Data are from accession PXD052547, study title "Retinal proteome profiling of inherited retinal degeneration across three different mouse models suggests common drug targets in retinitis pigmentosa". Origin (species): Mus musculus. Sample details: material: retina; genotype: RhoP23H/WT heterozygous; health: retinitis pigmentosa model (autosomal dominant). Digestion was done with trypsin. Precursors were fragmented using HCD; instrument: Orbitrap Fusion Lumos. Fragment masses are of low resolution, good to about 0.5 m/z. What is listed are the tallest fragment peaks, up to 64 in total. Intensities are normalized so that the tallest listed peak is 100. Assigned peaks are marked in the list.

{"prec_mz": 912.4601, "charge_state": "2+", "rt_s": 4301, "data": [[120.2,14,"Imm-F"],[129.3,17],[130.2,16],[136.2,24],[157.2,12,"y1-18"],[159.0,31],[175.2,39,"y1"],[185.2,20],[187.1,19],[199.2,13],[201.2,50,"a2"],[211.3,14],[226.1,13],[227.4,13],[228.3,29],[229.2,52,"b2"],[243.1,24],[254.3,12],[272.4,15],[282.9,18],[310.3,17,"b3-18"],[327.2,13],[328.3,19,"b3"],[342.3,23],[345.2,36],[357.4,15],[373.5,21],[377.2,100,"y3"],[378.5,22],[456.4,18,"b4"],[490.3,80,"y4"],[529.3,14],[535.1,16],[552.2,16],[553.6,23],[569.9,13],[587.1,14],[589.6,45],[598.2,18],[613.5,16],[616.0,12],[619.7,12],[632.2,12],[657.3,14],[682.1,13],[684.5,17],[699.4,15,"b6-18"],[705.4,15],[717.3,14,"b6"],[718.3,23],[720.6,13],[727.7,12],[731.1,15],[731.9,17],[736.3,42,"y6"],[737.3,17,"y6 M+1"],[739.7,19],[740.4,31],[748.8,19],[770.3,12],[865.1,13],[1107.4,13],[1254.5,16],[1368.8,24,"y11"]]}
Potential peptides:
1) EVVQNFAK[Carbamyl]EFVISDR	90%
PTMs: carbamylation on K8
Calculated mass: 1822.9214 Da
Error: -8.6 ppm
Explained intensity: 37%
Cleavages seen: 8 of 14
Taxon: Mus musculus
Precursor neutral mass: 1822.906 Da
Order taken from the database: E1-V2, N5-F6, A7-E9, F10-V11, S13-D14